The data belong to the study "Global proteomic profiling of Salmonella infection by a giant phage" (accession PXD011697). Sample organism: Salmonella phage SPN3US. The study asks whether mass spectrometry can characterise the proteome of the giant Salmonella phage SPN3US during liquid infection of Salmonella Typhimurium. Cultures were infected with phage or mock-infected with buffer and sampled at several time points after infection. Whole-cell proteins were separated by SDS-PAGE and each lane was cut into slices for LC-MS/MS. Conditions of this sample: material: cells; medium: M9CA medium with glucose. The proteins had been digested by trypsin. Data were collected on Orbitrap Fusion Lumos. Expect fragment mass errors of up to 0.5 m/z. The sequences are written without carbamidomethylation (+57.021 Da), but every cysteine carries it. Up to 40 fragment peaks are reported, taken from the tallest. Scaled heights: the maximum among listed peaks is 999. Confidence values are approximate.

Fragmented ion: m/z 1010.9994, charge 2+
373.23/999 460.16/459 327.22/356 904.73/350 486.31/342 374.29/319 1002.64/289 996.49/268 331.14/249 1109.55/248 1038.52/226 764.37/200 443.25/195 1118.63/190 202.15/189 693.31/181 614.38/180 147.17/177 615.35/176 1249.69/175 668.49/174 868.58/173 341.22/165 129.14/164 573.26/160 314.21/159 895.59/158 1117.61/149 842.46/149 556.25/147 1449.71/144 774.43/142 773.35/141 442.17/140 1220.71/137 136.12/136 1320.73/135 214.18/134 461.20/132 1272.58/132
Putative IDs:
1. SNEEIEAMFQDIKLPEK, probability 0.99
Chemical formula: C88H141N21O31S | Backbone bonds with an ion: 11 of 16 | Observed mass: 2019.984 Da | Residues whose order the peaks leave open: S1-N2, E6-A7, F9-Q10, D11-I12, P15-E16
Annotated peaks:
- y1+, 147.17
- y3+, 373.23
- y4+, 486.31
- y5+, 614.38
- y7+, 842.46
- y9+, 1117.61
- b2+, 202.15
- b3+, 331.14
- b4+, 460.16
- b5+, 573.26
- b7+, 773.35
- y1-H2O+, 129.14
- b3-NH3+, 314.21
- b4-H2O+, 442.17
- b4-NH3+, 443.25
- b5-NH3+, 556.25
- y3+ isotope, 374.29
- b4+ isotope, 461.20